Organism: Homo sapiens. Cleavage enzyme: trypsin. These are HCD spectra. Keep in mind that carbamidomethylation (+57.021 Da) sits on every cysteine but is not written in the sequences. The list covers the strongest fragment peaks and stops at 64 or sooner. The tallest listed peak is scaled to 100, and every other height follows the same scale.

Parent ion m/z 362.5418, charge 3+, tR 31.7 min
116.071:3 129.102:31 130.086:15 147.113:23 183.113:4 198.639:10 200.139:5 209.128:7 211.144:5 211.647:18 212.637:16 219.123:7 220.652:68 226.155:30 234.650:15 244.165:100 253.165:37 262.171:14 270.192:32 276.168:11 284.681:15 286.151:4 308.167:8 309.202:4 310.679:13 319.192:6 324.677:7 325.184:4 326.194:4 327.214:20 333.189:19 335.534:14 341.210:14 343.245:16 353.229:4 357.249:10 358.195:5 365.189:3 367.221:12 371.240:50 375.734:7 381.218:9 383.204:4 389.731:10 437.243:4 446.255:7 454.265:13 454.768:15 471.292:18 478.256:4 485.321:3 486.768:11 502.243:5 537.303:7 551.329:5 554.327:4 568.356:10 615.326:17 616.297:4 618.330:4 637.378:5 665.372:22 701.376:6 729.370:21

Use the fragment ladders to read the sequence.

Precursor neutral mass is 1084.604 Da (m/z 362.5418, charge state 3+).

y ladder, starting at 19.018 for water plus a proton, read from the C-terminus:
y1 147.113: +128.095 = K
y2 244.165: +97.052 = P
y3 357.249: +113.084 = L/I
y4 471.292: +114.043 = N
y5 618.330: +147.038 = M(+15.99)
Interval from the last y ion to the full peptide (MH+): 467.28 = a gap of unknown composition

b-ion ladder, read starting at the N-terminus, from a single proton (1.007):
b2 270.192: +269.185 = maybe L/I + R; order not shown
b3 371.240: +101.048 = T
b5 615.326: +244.086 = maybe D + E, or M(+15.99) + P; order not shown
b6 729.370: +114.044 = N
What is left from the last b ion to MH+ less water: 338.23 = a gap of unknown composition

Joining the ladders at b 371.240 and y 618.330: 97.05 = P

What the steps support is [269.185]TPM(ox)NLPK; they leave the rest open. Mass does not tell L from I, so L stands for either.

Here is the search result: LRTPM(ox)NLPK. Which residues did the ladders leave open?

269.185 = LR (calculated 269.185)
The peptide's calculated mass is 1084.606 Da.

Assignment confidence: confident
Fragment annotation:
147.113	y1 +K
244.165	y2 +P
357.249	y3 +L
471.292	y4 +N
618.330	y5 +M(ox)
358.195	y6^2 +P
486.768	y8^2 +RT
270.192	b2 +LR
371.240	b3 +T
234.650	b4^2 +P
615.326	b5 +M(ox)
308.167	b5^2
729.370	b6 +N
365.189	b6^2
129.102	y1-H2O
130.086	y1-NH3
226.155	y2-H2O
454.265	y4-NH3
554.327	y5-CH4SO
326.194	y6-CH4SO^2
454.768	y8-CH4SO^2
478.256	y8-NH3^2
253.165	b2-NH3
353.229	b3-H2O
551.329	b5-CH4SO
665.372	b6-CH4SO
343.245	a3
701.376	a6
341.210	p-CH4SO^3
211.144	int(LP)
325.184	int(NLP)
502.243	int(RTPM(ox))